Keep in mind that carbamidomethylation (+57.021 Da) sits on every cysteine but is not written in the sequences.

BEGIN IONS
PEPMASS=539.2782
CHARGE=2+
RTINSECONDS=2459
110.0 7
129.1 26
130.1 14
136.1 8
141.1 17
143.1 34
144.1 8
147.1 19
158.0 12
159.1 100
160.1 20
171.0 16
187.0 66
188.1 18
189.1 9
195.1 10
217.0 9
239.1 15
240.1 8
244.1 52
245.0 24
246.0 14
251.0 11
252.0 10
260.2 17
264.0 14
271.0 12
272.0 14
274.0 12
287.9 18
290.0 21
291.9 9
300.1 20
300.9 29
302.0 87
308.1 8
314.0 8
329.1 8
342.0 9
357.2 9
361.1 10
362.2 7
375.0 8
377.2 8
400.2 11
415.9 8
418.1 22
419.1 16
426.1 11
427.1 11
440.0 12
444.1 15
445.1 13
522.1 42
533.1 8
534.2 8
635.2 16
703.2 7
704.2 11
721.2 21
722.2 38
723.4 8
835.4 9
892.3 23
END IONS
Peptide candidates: {"DAGLSTDGTIK": "99%"}
Modified residues: none
Formula: C44H76N12O19
Monoisotopic mass: 1076.5350 Da
Share of listed intensity explained: 36%
Cleavages seen: 8 of 10
From protein: Uncharacterized protein ORF79 (ORF79, F1D1A1)
Position in protein: 14-24
Stretches of unproven order: D1-A2, G8-T9
Peak annotations: y1-H2O at 129.1, y1 at 147.1, a2 at 159.1, b2 at 187.0, b3 at 244.1, y2 at 260.2, a4 at 329.1, b4 at 357.2, y3 or y7^2 at 361.1, y4-H2O at 400.2, y4 at 418.1, b5-H2O at 426.1, b5 at 444.1, y5 at 533.1, y7-H2O at 703.2, y7-NH3 at 704.2, y7 at 721.2

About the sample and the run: Species in the dataset: Vibrio cholerae O1 biovar El Tor str. N16961 and Vibrio phage ICP1_2006_E. Recorded for this sample: strain: ICP1_2006_Dha_E deltaCRISPR deltacas2-3; material: purified ICP1 virions; genotype: PLE-negative host; treatment: infection with ICP1_2006_Dha_E deltaCRISPR deltacas2-3 at MOI 2.5. Enzyme: trypsin. Data were collected with HCD fragmentation on Orbitrap Fusion Lumos. Fragment tolerance: 0.5 m/z.